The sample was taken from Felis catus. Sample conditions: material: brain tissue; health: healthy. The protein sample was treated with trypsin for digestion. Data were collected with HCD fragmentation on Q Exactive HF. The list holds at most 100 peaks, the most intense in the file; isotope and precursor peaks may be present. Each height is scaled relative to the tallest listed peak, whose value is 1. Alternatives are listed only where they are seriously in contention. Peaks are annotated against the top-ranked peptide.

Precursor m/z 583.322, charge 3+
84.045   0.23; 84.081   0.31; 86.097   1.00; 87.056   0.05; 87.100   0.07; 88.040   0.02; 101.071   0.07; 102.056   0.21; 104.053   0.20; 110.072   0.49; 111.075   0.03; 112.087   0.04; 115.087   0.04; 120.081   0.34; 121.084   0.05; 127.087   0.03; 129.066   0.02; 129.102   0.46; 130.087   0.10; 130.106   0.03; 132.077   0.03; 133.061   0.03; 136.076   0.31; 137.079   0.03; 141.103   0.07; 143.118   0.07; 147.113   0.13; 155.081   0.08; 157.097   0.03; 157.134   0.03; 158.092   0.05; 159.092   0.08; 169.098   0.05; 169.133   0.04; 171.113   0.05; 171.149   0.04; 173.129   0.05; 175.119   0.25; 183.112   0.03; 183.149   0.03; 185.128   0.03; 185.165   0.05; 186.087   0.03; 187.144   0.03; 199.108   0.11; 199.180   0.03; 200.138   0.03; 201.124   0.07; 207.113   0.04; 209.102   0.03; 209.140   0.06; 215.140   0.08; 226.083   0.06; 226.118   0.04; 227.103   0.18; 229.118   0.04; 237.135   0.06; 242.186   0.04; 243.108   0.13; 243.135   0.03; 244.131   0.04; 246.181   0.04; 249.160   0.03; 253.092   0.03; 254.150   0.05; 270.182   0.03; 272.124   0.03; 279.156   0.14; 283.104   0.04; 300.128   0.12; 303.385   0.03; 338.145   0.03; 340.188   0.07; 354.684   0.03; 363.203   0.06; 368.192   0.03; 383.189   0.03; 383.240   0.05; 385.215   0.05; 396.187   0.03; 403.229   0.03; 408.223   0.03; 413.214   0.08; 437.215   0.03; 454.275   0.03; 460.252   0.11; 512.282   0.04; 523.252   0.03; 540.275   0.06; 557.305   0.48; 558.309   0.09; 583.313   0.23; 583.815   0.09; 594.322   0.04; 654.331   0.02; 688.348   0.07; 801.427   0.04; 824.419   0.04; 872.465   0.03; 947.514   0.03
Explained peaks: 175.119 (y1 +R), 403.229 (y3 +VE), 460.252 (y4 +G), 557.305 (y5 +P), 279.156 (y5^2), 688.348 (y6 +M), 801.427 (y7 +L), 872.465 (y8 +A), 242.186 (b2 +LK), 947.514 (b9), 158.092 (y1-NH3), 385.215 (y3-H2O), 540.275 (y5-NH3), 226.118 (internal TAA-H2O), 244.131 (internal TAA), 254.150 (internal PGV), 84.045 (immonium E-H2O), 84.081 (immonium K-NH3), 86.097 (immonium L/I), 102.056 (immonium E), 104.053 (immonium M), 112.087 (immonium R-NH3), 120.081 (immonium F), 87.100 (immonium L/I+i), 121.084 (immonium F+i), 558.309 (y5+i)
Plausible peptides:
#1 LKEVFSTAALMPGVER, probability 0.99
Share of listed intensity explained: 45%; Bond coverage: 8 of 15; Source protein: Pseudouridine 5'-phosphatase (PUDP, A0ABI7VXN7); Residues: 202-217; Observed mass: 1746.944 Da